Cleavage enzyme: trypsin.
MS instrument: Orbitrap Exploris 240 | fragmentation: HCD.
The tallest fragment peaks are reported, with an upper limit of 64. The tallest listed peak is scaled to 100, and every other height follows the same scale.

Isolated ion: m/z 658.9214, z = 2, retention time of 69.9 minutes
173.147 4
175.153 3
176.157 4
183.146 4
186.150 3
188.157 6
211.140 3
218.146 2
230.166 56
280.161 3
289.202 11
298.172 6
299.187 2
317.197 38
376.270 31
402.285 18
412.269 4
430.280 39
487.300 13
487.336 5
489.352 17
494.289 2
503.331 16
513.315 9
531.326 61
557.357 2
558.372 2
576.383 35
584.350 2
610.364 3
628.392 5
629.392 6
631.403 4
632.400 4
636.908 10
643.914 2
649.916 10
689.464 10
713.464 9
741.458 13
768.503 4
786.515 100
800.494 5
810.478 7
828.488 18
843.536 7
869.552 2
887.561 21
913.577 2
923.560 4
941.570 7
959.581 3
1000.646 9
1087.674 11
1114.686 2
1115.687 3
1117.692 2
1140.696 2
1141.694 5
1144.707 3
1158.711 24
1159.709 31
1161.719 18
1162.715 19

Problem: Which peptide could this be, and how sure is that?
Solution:
1. (+229.16)-SLTPLSLK(+229.16), 0.99

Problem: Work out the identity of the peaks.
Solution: y1 +K(+229.16) (376.270), y2 +L (489.352), y3 +S (576.383), y4 +L (689.464), y5 +P (786.515), y6 +T (887.561), y7 +L (1000.646), b1 +(+229.16)-S (317.197), b2 +L (430.280), b3 +T (531.326), b5 +PL (741.458), b6 +S (828.488), b7 +L (941.570), y3-H2O (558.372), y5-H2O (768.503), y6-H2O (869.552), b2-H2O (412.269), b3-H2O (513.315), b4-H2O (610.364), b6-H2O (810.478), b7-H2O (923.560), a1 (289.202), a2 (402.285), a3 (503.331), a5 (713.464), a6 (800.494), a7 (913.577), parent-H2O++ (649.916), internal PL-CO (183.146), internal PL (211.140), internal PLS-H2O (280.161), internal PLS (298.172), intact tag (230.166)

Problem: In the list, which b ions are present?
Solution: b1, b2, b3, b5, b6 and b7.